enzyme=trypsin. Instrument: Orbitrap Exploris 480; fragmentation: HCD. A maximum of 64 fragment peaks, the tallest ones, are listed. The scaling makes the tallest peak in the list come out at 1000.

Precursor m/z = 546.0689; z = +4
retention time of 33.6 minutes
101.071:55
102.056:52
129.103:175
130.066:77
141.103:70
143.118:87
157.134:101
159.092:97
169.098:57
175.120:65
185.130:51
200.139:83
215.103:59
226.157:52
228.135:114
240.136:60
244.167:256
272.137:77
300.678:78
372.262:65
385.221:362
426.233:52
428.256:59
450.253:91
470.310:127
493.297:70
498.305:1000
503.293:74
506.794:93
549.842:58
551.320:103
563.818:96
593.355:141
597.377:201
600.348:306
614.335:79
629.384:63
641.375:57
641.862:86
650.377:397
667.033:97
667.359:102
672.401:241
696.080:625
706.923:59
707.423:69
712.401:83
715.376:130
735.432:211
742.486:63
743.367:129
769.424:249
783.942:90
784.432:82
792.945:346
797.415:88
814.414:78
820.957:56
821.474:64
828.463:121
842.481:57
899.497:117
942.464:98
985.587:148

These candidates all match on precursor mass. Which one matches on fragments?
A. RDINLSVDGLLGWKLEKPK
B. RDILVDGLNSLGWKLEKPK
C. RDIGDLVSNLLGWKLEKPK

Candidate B: RDILVDGLNSLGWKLEKPK.

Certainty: very high
Fragment matches:
mz,ion
102.056,immonium E
129.103,y(1)-H2O
159.092,immonium W
215.103,VD internal
226.157,y(2)-H2O
228.135,LN internal
244.167,y(2)
272.137,b(2)
372.262,y(3)
385.221,b(3)
470.310,a(4)
493.297,y(8) 2+
498.305,b(4)
549.842,y(9) 2+
593.355,y(10) 2+
597.377,b(5)
641.375,y(11)-H2O 2+
641.862,y(11)-NH3 2+
650.377,y(11) 2+
706.923,y(12) 2+
707.423,y(12) 2+ isotope
712.401,b(6)
735.432,y(13) 2+
742.486,y(6)
769.424,b(7)
783.942,y(14)-H2O 2+
784.432,b(14) 2+
792.945,y(14) 2+
842.481,y(15) 2+
985.587,y(8)
Likely co-fragmented peptide: KALDWEAQINLAIDPEKAR, charge 4, m/z 546.04; its peaks: y(1) 175.120, b(2) 200.139, b(4) 428.256, y(4) 503.293, y(5) 600.348, b(5) 614.335, y(6) 715.376, b(7) 814.414, y(7) 828.463, y(8) 899.497